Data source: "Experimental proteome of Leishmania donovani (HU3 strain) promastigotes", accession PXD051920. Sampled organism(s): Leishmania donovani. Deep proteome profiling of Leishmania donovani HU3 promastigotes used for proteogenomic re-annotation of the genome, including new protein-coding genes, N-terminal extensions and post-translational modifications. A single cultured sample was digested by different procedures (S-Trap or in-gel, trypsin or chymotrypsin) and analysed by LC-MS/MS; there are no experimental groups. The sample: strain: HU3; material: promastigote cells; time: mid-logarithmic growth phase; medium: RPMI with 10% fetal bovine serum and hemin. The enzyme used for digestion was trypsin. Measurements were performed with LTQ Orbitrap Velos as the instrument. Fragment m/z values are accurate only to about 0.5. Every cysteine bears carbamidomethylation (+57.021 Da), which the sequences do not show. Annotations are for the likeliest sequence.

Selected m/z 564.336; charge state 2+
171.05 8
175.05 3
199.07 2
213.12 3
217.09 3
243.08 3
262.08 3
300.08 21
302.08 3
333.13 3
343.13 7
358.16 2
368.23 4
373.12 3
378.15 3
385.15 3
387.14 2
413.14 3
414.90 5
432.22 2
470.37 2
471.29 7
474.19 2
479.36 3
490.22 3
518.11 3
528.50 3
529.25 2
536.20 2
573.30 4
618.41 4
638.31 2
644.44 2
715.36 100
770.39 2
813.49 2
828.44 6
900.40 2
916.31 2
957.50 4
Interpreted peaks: 175.05 y_1+ +R, 343.13 y_3+ +PA, 471.29 y_4+ +K, 618.41 y_5+ +F, 715.36 y_6+ +P, 358.16 y_6++, 828.44 y_7+ +I, 957.50 y_8+ +E, 479.36 y_8++, 171.05 b_2+ +GI, 300.08 b_3+ +E, 413.14 b_4+ +I, 385.15 a_4+
Match: GIEIPFKPAR, probability 99%
Calculated monoisotopic mass: 1126.6499 Da
Explained intensity: 69%
Order not shown by the fragments: G1-I2, P8-A9